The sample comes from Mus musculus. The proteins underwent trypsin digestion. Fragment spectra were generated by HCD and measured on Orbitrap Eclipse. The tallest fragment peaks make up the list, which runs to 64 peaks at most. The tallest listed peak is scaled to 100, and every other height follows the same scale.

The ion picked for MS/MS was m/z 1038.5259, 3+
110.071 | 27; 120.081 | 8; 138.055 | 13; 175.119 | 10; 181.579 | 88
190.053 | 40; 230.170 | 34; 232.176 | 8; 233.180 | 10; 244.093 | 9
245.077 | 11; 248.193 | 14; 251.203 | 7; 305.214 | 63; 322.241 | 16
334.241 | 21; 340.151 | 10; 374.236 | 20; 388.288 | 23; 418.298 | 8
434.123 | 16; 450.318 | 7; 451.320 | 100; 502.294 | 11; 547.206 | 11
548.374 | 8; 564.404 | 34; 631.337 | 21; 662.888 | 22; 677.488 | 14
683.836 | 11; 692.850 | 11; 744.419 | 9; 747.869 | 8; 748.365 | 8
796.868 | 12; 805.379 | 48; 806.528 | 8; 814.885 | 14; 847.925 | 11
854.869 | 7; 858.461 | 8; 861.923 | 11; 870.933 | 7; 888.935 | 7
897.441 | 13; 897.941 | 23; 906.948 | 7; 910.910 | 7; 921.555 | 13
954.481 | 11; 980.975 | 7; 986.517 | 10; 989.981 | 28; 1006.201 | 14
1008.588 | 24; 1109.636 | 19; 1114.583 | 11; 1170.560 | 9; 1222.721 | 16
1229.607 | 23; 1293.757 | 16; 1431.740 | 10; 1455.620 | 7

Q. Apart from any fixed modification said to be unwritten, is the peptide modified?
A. Yes, specifically a TMTpro tag on the N-terminus, phosphorylation on S1 and a TMTpro tag on K22.

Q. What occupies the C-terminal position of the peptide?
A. Lysine (K)

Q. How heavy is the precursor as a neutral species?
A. It is 3112.556 Da, since (m/z − 1.00728) × 3 gives that value.

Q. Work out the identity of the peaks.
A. 451.320 -> y1 | 564.404 -> y2 | 677.488 -> y3 | 806.528 -> y4 | 921.555 -> y5 | 1008.588 -> y6 | 1109.636 -> y7 | 1222.721 -> y8 | 1293.757 -> y9 | 910.910 -> b13^2+ | 502.294 -> b2-H3PO4 | 631.337 -> b3-H3PO4 | 744.419 -> b4-H3PO4 | 858.461 -> b6-H3PO4 | 986.517 -> b7-H3PO4 | 1114.583 -> b8-H3PO4 | 1229.607 -> b9-H3PO4 | 683.836 -> b10-H3PO4^2+ | 747.869 -> b11-H3PO4^2+ | 805.379 -> b12-H3PO4^2+ | 861.923 -> b13-H3PO4^2+ | 897.441 -> b14-H3PO4^2+ | 244.093 -> int. QD | 245.077 -> int. DE | 110.071 -> imm H | 305.214 -> whole tag | 748.365 -> b11-H3PO4^2+ 13C | 897.941 -> b14-H3PO4^2+ 13C

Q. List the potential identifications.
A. [TMTpro]-S[Phospho]QELGGQQDHQDLALTSDELLK[TMTpro]
Probability: 99%
Runners-up: -

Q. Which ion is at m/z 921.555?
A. The ion observed at m/z 921.555 is y5. It represents the last 5 residues (DELLK), charge 1+.

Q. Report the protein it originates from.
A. Microtubule-associated serine/threonine-protein kinase 2 (Mast2, Q60592), residues 1711 to 1732.

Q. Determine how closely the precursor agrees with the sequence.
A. m/z calculated: 1038.5264. Resulting error: -0.5 ppm.